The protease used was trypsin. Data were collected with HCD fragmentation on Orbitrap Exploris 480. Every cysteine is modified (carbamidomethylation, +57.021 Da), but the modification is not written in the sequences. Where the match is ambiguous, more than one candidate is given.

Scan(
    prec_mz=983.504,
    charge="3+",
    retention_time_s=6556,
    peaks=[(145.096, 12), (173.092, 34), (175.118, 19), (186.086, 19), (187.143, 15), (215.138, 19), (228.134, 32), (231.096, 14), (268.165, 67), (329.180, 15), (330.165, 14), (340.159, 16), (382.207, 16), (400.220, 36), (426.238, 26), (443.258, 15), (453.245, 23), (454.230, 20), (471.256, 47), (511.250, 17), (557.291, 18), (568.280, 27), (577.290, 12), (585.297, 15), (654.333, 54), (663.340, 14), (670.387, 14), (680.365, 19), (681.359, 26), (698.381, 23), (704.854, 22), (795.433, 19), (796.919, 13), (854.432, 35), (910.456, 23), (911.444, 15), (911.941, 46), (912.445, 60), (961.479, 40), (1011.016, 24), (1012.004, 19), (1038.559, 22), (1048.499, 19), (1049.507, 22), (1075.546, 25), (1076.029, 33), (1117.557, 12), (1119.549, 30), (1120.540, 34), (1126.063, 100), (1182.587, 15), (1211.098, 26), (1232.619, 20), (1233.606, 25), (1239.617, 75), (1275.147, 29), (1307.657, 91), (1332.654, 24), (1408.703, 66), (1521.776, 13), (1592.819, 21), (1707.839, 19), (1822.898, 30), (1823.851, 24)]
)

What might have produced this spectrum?
ATLNAGGITEVVN(deam)DAITPGDKDFSALTTR
Reliability: 99%

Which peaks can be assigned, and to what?
145.096  a(2)
173.092  b(2)
175.118  y(1)
186.086  int. NA
187.143  int. TL-CO
215.138  int. TL
228.134  int. LN
231.096  int. TE
268.165  b(3)-H2O
329.180  int. TLN
330.165  int. TEV
382.207  b(4)-H2O
400.220  b(4)
443.258  a(5)
453.245  b(5)-H2O
454.230  b(5)-NH3
471.256  b(5)
511.250  b(6)-NH3
568.280  b(7)-NH3
577.290  y(10)²⁺
585.297  b(7)
654.333  y(12)²⁺
670.387  a(8)
680.365  b(8)-H2O
681.359  b(8)-NH3
698.381  b(8)
704.854  y(13)²⁺
795.433  y(7)
796.919  y(15)²⁺
854.432  y(16)²⁺
910.456  y(8)
911.444  b(10)-NH3
911.941  y(17)²⁺
912.445  y(17)²⁺+i
961.479  y(18)²⁺
1011.016  y(19)²⁺
1038.559  y(9)
1075.546  y(20)²⁺
1117.557  y(21)-NH3²⁺
1126.063  y(21)²⁺
1182.587  y(22)²⁺
1211.098  y(23)²⁺
1239.617  y(24)²⁺
1275.147  y(25)²⁺
1307.657  y(12)
1408.703  y(13)
1521.776  y(14)
1592.819  y(15)
1707.839  y(16)
1822.898  y(17)

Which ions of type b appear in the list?
b2, b4, b5, b7 and b8.